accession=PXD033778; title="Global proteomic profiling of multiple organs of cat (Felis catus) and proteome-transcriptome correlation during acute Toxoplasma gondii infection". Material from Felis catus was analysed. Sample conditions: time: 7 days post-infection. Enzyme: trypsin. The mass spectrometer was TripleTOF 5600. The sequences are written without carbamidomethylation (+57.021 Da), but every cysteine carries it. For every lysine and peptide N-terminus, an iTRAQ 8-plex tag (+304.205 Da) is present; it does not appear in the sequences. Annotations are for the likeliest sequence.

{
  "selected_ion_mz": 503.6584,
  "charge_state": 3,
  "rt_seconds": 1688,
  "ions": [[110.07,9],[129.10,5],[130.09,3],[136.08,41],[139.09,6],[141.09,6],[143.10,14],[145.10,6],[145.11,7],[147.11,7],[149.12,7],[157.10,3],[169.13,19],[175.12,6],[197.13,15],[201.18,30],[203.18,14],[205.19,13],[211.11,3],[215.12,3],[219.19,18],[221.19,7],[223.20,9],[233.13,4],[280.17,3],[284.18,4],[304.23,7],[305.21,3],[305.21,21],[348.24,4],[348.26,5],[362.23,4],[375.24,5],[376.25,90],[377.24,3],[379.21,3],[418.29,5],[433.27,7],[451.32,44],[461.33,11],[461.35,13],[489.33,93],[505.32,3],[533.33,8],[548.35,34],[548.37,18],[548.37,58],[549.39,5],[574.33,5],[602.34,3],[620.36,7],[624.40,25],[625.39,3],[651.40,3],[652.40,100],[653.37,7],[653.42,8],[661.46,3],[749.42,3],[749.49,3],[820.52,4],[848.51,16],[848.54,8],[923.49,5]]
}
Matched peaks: 136.08 -> imm. Y, 169.13 -> int PV-CO, 197.13 -> int PV, 305.21 -> intact tag, 348.26 -> a1, 376.25 -> b1, 451.32 -> y1, 461.35 -> a2, 489.33 -> b2, 548.37 -> y2, 624.40 -> a3, 652.40 -> b3, 661.46 -> y3, 820.52 -> a5, 848.51 -> b5
Candidate: ALYPVIPK [0.99]
Modified residues: only the fixed ones | Bond coverage: 6 of 7 | Protein match: polyribonucleotide nucleotidyltransferase (PNPT1, A0ABI7VQZ0) | Residues: 441-448 | Order taken from the database: P4-V5